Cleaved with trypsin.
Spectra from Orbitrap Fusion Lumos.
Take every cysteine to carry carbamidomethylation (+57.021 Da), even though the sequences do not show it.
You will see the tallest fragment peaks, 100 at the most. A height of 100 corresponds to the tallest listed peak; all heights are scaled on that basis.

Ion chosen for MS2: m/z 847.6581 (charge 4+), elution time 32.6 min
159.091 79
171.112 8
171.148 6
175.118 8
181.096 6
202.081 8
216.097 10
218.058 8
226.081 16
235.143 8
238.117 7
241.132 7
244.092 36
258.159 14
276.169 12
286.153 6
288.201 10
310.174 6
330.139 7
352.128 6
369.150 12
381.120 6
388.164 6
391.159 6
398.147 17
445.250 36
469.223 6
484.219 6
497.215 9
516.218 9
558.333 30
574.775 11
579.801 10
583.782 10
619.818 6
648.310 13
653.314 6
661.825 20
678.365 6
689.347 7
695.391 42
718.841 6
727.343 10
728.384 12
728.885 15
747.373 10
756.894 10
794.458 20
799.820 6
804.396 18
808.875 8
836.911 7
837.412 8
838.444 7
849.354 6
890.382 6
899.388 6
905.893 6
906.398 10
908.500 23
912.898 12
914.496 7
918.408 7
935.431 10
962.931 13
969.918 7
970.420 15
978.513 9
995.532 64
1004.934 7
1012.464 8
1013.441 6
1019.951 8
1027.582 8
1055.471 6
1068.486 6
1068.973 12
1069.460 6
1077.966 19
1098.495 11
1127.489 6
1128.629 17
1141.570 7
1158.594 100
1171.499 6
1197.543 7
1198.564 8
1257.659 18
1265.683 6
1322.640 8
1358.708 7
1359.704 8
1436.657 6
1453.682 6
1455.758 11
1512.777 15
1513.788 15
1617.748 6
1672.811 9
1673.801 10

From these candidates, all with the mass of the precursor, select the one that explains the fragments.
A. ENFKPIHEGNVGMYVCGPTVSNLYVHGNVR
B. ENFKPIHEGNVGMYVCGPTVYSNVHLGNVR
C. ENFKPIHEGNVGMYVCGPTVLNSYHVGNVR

Selected: B, ENFKPIHEGNVGMYVCGPTVYSNVHLGNVR. b and y ion matches: 21 for A, 25 for B and 21 for C.

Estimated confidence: very strong
Annotation: 171.112 = internal LG; 175.118 = y1; 202.081 = internal SN; 216.097 = a2; 218.058 = internal CG; 226.081 = b2-H2O; 244.092 = b2; 276.169 = internal FK; 352.128 = internal GMY; 391.159 = b3; 445.250 = y4; 558.333 = y5; 574.775 = b10-H2O²⁺; 579.801 = y10²⁺; 583.782 = b10²⁺; 648.310 = internal PIHEGN; 653.314 = b12-NH3²⁺; 661.825 = b12²⁺; 678.365 = y6-NH3; 695.391 = y6; 727.343 = b13²⁺; 728.384 = y13²⁺; 728.885 = y13²⁺ M+1; 756.894 = y14²⁺; 794.458 = y7; 808.875 = b14²⁺; 836.911 = y15²⁺; 837.412 = y15²⁺ M+1; 908.500 = y8; 978.513 = y9-NH3; 995.532 = y9; 1141.570 = y10-NH3; 1158.594 = y10; 1257.659 = y11; 1322.640 = b12; 1358.708 = y12; 1359.704 = y12 M+1; 1436.657 = b13-NH3; 1453.682 = b13; 1455.758 = y13; 1512.777 = y14; 1513.788 = y14 M+1; 1672.811 = y15; 1673.801 = y15 M+1